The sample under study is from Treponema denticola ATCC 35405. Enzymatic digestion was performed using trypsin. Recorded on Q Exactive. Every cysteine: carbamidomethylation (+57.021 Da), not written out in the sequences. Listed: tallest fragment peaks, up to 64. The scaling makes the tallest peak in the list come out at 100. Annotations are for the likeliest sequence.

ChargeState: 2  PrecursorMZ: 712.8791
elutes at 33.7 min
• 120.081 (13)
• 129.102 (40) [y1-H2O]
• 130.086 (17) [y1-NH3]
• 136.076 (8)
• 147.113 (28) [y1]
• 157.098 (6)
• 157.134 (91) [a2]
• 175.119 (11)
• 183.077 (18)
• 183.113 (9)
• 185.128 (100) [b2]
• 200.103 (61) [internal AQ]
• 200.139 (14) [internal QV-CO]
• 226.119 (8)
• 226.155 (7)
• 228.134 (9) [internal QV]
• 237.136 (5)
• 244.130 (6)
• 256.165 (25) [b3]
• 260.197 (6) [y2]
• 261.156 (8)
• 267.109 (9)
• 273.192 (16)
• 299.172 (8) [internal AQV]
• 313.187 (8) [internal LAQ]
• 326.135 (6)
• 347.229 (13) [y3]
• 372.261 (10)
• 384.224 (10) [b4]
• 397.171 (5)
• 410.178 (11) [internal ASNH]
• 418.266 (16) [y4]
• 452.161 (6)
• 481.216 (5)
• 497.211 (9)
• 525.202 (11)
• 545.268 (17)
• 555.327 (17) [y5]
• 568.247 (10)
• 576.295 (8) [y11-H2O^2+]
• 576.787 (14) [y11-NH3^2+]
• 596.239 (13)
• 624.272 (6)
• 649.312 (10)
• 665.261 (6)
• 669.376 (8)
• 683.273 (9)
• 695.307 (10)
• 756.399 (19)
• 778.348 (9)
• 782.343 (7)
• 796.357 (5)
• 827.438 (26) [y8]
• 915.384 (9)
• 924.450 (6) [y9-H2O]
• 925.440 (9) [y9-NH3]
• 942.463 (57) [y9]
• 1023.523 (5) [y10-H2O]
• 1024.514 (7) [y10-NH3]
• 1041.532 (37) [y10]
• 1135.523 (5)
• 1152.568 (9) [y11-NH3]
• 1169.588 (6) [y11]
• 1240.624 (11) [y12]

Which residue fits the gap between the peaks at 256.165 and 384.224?
For a gap of 128.059, the match is glutamine (Q), with residue mass 128.059.

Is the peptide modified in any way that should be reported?
No modification to report.

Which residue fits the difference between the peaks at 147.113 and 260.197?
The spacing of 113.084 matches leucine or isoleucine (L/I), whose residue mass is 113.084.

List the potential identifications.
ALAQVDASNHASLK (0.99)

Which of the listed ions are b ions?
b2, b3 and b4.

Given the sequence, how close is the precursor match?
The calculated m/z is 712.8782, so the error is +1.2 ppm.

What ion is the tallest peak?
The identity of the m/z 185.128 peak is b2: the first 2 residues (AL), charge 1+.